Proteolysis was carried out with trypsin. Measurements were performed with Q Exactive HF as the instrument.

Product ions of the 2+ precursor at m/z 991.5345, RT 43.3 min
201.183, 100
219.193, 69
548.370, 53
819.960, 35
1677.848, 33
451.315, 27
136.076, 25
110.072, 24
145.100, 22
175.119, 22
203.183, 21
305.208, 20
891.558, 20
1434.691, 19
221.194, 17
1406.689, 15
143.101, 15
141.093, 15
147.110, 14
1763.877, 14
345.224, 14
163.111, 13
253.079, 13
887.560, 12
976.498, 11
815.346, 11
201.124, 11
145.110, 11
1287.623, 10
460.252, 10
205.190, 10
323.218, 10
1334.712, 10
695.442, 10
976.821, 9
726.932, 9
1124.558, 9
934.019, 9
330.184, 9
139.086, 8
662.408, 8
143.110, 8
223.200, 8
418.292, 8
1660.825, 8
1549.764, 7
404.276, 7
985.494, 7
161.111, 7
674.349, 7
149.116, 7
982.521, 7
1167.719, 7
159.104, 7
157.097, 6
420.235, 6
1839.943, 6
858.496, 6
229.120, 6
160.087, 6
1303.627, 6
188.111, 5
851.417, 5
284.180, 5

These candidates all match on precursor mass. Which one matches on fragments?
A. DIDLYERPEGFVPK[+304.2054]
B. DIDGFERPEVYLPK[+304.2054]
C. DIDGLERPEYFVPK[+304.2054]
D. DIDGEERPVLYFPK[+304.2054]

Result: D, DIDGEERPVLYFPK[+304.2054]. Looking at matched b and y ions, we get 6 for A, 6 for B, 6 for C and 14 for D.

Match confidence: 0.99
Assigned peaks:
136.076  imm(Y)
201.124  a2
229.120  b2
451.315  y1
548.370  y2
662.408  y8^2
695.442  y3
726.932  y9^2
815.346  b7
819.960  y11^2
858.496  y4
934.019  y13^2
982.521  p-18^2
1124.558  b10
1167.719  y7
1287.623  b11
1406.689  a12
1434.691  b12